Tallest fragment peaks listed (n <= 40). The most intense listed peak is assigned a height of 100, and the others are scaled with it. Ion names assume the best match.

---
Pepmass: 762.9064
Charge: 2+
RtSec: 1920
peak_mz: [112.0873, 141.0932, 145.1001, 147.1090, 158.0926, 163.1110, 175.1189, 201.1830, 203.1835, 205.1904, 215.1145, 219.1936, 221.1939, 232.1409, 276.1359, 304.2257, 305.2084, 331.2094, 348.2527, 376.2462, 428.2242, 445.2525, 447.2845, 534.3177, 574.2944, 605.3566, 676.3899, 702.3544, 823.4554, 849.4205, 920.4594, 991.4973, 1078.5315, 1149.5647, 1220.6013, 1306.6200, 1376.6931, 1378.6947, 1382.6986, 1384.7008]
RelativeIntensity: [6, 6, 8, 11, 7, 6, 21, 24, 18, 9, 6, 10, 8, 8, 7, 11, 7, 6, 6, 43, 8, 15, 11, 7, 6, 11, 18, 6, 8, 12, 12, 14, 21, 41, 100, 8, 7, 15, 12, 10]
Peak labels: y1 +R at 175.1189 | y2 +G at 232.1409 | y3 +V at 331.2094 | y4 +N at 445.2525 | y5 +E at 574.2944 | y6 +Q at 702.3544 | y7 +F at 849.4205 | y8 +A at 920.4594 | y9 +A at 991.4973 | y10 +S at 1078.5315 | y11 +A at 1149.5647 | b1 +[+304.2054]-A at 376.2462 | b2 +A at 447.2845 | b3 +S at 534.3177 | b4 +A at 605.3566 | b5 +A at 676.3899 | b6 +F at 823.4554 | y1-17 at 158.0926 | y2-17 at 215.1145 | y4-17 at 428.2242 | a1 at 348.2527 | FQ internal at 276.1359 | imm R-17 at 112.0873
Match: [+304.2054]-AASAAFQENVGR
P(correct): 0.99
Close rivals: none
PTMs: an iTRAQ 8-plex tag on the N-terminus
Elemental formula: C58[13C]7H105N20[15N]O21
Calculated monoisotopic mass: 1523.7999 Da
Mass error: -1.1 ppm
Explained intensity: 52%
Stretches of unproven order: none

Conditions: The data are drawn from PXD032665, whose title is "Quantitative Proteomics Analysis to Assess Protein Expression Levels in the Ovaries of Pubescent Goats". The biological material was derived from Capra hircus. Conditions of this sample: strain: Anhui white goat; material: ovary; itraq mix: prepubertal and pubertal ovaries. Proteolysis: trypsin. MS used: Q Exactive HF.